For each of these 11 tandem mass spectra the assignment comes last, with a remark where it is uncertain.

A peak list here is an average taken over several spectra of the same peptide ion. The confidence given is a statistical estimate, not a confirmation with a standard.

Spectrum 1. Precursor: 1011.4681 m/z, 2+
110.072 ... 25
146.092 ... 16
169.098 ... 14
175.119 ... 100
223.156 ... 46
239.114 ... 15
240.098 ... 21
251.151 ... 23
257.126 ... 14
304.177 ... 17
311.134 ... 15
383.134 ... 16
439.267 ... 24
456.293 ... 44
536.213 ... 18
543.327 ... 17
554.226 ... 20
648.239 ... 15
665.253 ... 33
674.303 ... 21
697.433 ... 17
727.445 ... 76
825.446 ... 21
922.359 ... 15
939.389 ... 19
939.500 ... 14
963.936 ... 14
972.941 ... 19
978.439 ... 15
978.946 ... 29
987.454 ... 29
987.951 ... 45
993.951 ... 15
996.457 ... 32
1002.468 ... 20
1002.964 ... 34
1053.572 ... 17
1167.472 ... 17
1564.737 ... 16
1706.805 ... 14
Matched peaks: 175.119 [y1], 456.293 [y4], 543.327 [y5], 727.445 [y7], 257.126 [b2], 439.267 [y4-NH3], 825.446 [y8-NH3], 939.500 [y9-NH3], 239.114 [b2-H2O], 240.098 [b2-NH3], 311.134 [b3-NH3], 1002.468 [precursor-H2O^2], 1002.964 [precursor-NH3^2], 169.098 [internal-PA]
Potential peptides:
  QQASLEEQNNDALSPAIR + a potassium ion in place of a proton (+37.956 Da) (site open) [high, 90%]
Protein match: Dihydrolipoyllysine-residue succinyltransferase component of 2-oxoglutarate dehydrogenase complex (sucB, P0AFG6)

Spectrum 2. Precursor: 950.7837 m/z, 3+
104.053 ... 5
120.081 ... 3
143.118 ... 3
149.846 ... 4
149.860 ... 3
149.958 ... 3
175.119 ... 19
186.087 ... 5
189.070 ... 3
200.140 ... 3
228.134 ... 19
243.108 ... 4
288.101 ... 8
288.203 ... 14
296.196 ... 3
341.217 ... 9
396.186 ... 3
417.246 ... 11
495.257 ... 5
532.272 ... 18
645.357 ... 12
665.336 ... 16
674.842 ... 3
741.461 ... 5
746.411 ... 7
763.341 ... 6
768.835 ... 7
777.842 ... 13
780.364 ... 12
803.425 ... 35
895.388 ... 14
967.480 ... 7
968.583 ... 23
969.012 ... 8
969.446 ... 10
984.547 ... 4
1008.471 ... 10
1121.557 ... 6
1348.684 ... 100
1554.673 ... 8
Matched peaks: 175.119 [y1], 288.203 [y2], 417.246 [y3], 532.272 [y4], 645.357 [y5], 746.411 [y6], 803.425 [y7], 969.446 [y19-NH3^2], 1348.684 [b12-H2O], 674.842 [b12-H2O^2], 228.134 [internal-GGL], 104.053 [imm. M]
Potential peptides:
  EIIHQQM[+15.9949]GGLRSCM[+15.9949]GLTGCGTIDELR [moderate, 80%]
  EIIH[+15.9949]QQM[+15.9949]GGLRSCMGLTGCGTIDELR [very low, 5%]
Protein match: Inosine-5'-monophosphate dehydrogenase (guaB, P0ADG7)

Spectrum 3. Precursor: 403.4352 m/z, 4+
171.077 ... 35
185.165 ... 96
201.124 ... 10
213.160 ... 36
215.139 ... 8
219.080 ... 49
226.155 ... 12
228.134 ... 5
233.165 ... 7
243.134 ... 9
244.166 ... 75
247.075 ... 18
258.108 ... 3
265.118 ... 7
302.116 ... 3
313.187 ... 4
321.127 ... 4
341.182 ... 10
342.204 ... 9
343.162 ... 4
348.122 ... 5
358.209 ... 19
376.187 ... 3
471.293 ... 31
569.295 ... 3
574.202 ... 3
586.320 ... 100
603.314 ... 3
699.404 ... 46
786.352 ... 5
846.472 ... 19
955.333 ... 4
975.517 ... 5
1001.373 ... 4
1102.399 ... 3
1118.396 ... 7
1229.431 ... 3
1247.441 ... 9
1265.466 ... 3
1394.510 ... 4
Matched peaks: 244.166 [y2], 358.209 [y3], 471.293 [y4], 586.320 [y5], 699.404 [y6], 846.472 [y7], 975.517 [y8], 247.075 [b2], 348.122 [b3], 226.155 [y2-H2O], 341.182 [y3-NH3], 569.295 [y5-NH3], 219.080 [a2], 228.134 [internal-LN], 258.108 [internal-QE], 342.204 [internal-IDL], 343.162 [internal-DLN], 376.187 [internal-FID]
Potential peptides:
  DMTC[+57.0215]QEFIDLNPK [very high, 99%]
Theoretical neutral mass: 1609.7116 Da
Protein match: Acid stress chaperone HdeB (hdeB, P0AET2)

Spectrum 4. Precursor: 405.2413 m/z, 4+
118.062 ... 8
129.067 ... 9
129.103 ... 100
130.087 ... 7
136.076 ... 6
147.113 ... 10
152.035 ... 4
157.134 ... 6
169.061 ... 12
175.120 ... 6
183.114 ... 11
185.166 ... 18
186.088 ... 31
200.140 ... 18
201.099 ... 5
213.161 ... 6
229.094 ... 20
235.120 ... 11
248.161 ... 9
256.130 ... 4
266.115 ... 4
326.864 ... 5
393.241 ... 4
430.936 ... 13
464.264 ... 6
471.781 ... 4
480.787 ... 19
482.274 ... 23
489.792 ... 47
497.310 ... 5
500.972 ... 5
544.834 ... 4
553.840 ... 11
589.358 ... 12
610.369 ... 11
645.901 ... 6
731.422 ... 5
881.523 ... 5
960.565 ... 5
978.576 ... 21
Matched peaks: 147.113 [y1], 248.161 [y2], 482.274 [y4], 610.369 [y5], 881.523 [y8], 978.576 [y9], 489.792 [y9^2], 326.864 [y9^3], 553.840 [y10^2], 589.358 [y11^2], 393.241 [y11^3], 645.901 [y12^2], 430.936 [y12^3], 229.094 [b2], 129.103 [y1-H2O], 130.087 [y1-NH3], 464.264 [y4-H2O], 960.565 [y9-H2O], 480.787 [y9-H2O^2], 544.834 [y10-H2O^2], 201.099 [a2], 185.166 [internal-VL-CO], 200.140 [internal-AK], 213.161 [internal-VL], 235.120 [internal-PH], 256.130 [internal-PGT], 497.310 [internal-PGTIK]
Potential peptides:
  [+43.0058]-GQVLAKPGTIKPHTK [very high, 99%]
Theoretical neutral mass: 1616.9362 Da

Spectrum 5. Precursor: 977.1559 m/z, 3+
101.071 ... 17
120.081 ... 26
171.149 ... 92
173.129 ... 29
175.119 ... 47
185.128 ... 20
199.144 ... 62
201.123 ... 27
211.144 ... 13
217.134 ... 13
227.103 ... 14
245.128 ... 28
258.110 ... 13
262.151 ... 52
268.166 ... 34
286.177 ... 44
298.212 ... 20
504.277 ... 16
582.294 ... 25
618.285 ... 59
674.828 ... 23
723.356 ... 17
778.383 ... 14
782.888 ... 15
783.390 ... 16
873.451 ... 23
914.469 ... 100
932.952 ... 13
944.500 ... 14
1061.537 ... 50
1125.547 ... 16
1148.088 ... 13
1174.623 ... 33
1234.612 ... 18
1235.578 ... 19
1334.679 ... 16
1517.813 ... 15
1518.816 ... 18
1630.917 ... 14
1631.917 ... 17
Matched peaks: 175.119 [y1], 262.151 [y2], 504.277 [y4], 1125.547 [y10], 199.144 [b2], 286.177 [b3], 1235.578 [b12], 245.128 [y2-NH3], 914.469 [y9-CH4SO], 1061.537 [y10-CH4SO], 1174.623 [y11-CH4SO], 1517.813 [y14-CH4SO], 782.888 [y14-NH3^2], 1630.917 [y15-CH4SO], 268.166 [b3-H2O], 171.149 [a2], 173.129 [internal-SI-CO], 201.123 [internal-SI], 211.144 [internal-LP], 120.081 [imm. F], 783.390 [y14-NH3^2 13C], 1518.816 [y14-CH4SO 13C], 1631.917 [y15-CH4SO 13C]
Potential peptides:
  VVSIGDINVANDLPFVLFGGM[+15.9949]NVLESR plus a potassium ion in place of a proton (+37.956 Da), site not determined [high, 90%]
Protein match: 2-dehydro-3-deoxyphosphooctonate aldolase (kdsA, P0A715)

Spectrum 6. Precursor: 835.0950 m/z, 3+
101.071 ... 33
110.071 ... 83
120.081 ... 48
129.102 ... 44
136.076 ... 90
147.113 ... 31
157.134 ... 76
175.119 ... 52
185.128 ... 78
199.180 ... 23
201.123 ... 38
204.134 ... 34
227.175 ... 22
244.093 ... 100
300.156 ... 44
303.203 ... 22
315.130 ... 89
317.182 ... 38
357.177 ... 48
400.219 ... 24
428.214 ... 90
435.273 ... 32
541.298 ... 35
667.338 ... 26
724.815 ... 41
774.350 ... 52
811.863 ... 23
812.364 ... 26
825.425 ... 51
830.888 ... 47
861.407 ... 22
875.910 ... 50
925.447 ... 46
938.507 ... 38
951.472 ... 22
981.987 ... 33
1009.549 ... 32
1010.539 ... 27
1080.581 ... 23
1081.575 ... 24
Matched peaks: 147.113 [y1], 204.134 [y2], 303.203 [y3], 875.910 [y18^2], 925.447 [y19^2], 981.987 [y20^2], 185.128 [b2], 300.156 [b3], 428.214 [b4], 541.298 [b5], 129.102 [y1-H2O], 157.134 [a2], 400.219 [a4], 199.180 [internal-LI-CO], 227.175 [internal-LI], 244.093 [internal-DQ], 315.130 [internal-ADQ], 357.177 [internal-DQL], 101.071 [imm. Q], 110.071 [imm. H], 120.081 [imm. F]
Potential peptides:
  IADQLIVGGGIANTFIAAQGHDVGK with a potassium ion in place of a proton (+37.956 Da) (unlocalised) [high, 90%]
Protein match: Phosphoglycerate kinase (pgk, P0A799)

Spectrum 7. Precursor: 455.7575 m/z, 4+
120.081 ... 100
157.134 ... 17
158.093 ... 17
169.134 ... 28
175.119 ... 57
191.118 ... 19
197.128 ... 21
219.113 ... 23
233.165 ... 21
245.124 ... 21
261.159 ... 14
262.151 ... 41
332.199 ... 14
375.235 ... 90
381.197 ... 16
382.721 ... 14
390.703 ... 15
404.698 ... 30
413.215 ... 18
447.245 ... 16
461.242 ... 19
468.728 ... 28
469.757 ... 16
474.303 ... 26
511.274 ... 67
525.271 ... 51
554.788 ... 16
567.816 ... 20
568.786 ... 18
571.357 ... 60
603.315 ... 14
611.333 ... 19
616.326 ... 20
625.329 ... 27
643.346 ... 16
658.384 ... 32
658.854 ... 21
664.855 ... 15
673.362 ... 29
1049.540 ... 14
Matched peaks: 175.119 [y1], 262.151 [y2], 375.235 [y3], 474.303 [y4], 571.357 [y5], 658.384 [y6], 261.159 [b2], 332.199 [b3], 1049.540 [b9], 158.093 [y1-NH3], 245.124 [y2-NH3], 233.165 [a2], 169.134 [internal-PV-CO], 191.118 [internal-FA-CO], 197.128 [internal-PV], 219.113 [internal-FA], 120.081 [imm. F]
Potential peptides:
  IFALPVIEQISPVLSR, carrying a potassium ion in place of a proton (+37.956 Da) at an undetermined site [very high, 99%]
Protein match: Putative glucose-6-phosphate 1-epimerase (yeaD, P39173)

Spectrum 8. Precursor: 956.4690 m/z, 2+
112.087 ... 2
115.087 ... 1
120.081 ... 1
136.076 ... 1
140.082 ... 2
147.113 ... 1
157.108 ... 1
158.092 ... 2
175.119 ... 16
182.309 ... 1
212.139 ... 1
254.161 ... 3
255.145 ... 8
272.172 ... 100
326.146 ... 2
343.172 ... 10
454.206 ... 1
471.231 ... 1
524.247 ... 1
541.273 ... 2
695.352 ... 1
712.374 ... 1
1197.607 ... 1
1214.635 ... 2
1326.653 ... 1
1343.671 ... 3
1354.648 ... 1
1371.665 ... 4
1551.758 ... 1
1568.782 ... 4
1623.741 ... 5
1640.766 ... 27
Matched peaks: 175.119 [y1], 272.172 [y2], 541.273 [y5], 343.172 [b3], 471.231 [b4], 712.374 [b6], 1371.665 [b12], 1640.766 [b15], 157.108 [y1-H2O], 158.092 [y1-NH3], 254.161 [y2-H2O], 255.145 [y2-NH3], 524.247 [y5-NH3], 1551.758 [y14-H2O], 326.146 [b3-NH3], 454.206 [b4-NH3], 695.352 [b6-NH3], 1354.648 [b12-NH3], 1623.741 [b15-NH3], 1343.671 [a12], 112.087 [imm. R-NH3]
Potential peptides:
  RADQIQW[+15.9949]SAGIEPGDPR [high, 90%]
Theoretical neutral mass: 1910.9235 Da
Protein match: Isocitrate lyase (aceA, P0A9G6)

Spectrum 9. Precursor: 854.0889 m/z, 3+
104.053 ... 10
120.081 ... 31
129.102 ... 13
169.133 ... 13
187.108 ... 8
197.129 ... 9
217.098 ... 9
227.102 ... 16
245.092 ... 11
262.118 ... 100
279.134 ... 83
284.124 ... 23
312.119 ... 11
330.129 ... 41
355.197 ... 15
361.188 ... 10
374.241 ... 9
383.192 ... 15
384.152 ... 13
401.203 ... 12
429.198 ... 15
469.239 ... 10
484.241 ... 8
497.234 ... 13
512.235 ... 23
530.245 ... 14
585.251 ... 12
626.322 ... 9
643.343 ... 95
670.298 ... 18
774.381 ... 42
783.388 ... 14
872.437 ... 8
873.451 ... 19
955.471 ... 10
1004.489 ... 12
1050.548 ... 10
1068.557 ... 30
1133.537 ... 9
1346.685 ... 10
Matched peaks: 374.241 [y3], 643.343 [y6], 774.381 [y7], 873.451 [y8], 1004.489 [y9], 1133.537 [y10], 129.102 [y1-H2O], 626.322 [y6-NH3], 284.124 [internal-PEG], 383.192 [internal-PEGV], 384.152 [internal-PGDN], 401.203 [internal-GTIE], 497.234 [internal-PGDNI], 512.235 [internal-PEGVE], 104.053 [imm. M]
Potential peptides:
  T[+14.0157]TDVTGTIELPEGVEMVMPGDNIK [high, 90%]
Theoretical neutral mass: 2559.2448 Da

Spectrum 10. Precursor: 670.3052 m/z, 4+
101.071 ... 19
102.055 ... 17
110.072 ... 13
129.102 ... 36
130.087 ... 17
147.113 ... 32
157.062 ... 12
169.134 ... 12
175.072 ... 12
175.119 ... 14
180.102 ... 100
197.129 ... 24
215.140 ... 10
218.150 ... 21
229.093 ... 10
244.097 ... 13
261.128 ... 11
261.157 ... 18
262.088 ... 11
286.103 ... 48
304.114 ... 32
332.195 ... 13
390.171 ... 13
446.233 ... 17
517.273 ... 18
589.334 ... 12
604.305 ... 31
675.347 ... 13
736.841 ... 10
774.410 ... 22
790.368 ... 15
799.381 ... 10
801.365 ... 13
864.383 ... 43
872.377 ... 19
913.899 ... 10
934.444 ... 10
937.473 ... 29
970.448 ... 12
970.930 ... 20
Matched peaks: 147.113 [y1], 218.150 [y2], 332.195 [y3], 446.233 [y4], 517.273 [y5], 604.305 [y6], 675.347 [y7], 790.368 [y8], 261.128 [b2], 129.102 [y1-H2O], 130.087 [y1-NH3], 197.129 [b2-CH4SO], 872.377 [b15-NH3^2], 244.097 [internal-GAD], 101.071 [imm. Q], 110.072 [imm. H]
Potential peptides:
  LM[+15.9949]EIAQQQHAQQQTAGADASANNAK plus a potassium ion in place of a proton (+37.956 Da), site not determined [high, 90%]
Protein match: Chaperone protein DnaK (dnaK, P0A6Y8)

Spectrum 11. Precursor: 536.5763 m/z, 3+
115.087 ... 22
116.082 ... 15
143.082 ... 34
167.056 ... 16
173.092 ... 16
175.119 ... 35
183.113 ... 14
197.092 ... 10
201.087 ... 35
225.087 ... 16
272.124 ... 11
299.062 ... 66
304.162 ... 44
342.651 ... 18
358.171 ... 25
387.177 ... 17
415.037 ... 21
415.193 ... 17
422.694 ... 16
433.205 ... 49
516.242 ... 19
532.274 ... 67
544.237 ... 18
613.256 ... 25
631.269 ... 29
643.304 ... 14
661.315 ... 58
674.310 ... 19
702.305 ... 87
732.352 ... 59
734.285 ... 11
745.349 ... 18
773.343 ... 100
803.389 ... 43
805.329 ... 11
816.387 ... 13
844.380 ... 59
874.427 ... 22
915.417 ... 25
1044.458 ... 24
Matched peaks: 175.119 [y1], 415.193 [b3], 544.237 [b4], 631.269 [b5], 702.305 [b6], 773.343 [b7], 387.177 [b7^2], 844.380 [b8], 422.694 [b8^2], 915.417 [b9], 1044.458 [b10], 613.256 [b5-H2O], 342.651 [b6-H2O^2], 516.242 [a4], 674.310 [a6], 745.349 [a7], 816.387 [a8], 272.124 [internal-AAE]
Potential peptides:
  REEESAAAAEVEE[+31.9898]R [very high, 99%]
Theoretical neutral mass: 1606.7071 Da
Protein match: DNA-binding protein H-NS (hns, P0ACF8)

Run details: organism=Escherichia coli. Fragmentation technique: HCD.